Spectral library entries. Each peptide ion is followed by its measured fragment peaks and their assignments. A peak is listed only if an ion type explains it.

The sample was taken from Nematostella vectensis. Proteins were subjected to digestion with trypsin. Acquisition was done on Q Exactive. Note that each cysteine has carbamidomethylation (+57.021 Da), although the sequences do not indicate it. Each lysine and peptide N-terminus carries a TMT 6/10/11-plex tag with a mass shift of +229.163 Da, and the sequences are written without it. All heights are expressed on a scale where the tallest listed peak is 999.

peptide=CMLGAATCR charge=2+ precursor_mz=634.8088
112.087	260	imm(R-NH3)
133.043	369	imm(C(cam))
155.081	32	internal AT-H2O
157.108	44	y1-H2O
158.092	277	y1-NH3
173.091	39	internal AT
175.118	999	y1
200.102	34	internal GAA
230.169	973	tag ion
262.084	174	internal TC
318.122	501	y2-NH3
335.148	140	y2
362.204	428	a1
390.199	759	b1
419.169	235	y3-NH3
436.196	61	y3
490.207	79	y4-NH3
493.245	202	a2
507.233	101	y4
521.240	563	b2
578.269	87	y5
606.328	115	a3
617.284	28	y6-H2O
618.264	86	y6-NH3
691.344	726	b4
731.347	31	y7-NH3
734.386	176	a5
748.374	352	y7
762.381	913	b5
805.421	91	a6
833.418	654	b6
879.414	536	y8
906.472	63	a7
916.454	95	b7-H2O
934.465	275	b7
Confidence: near certain, 99%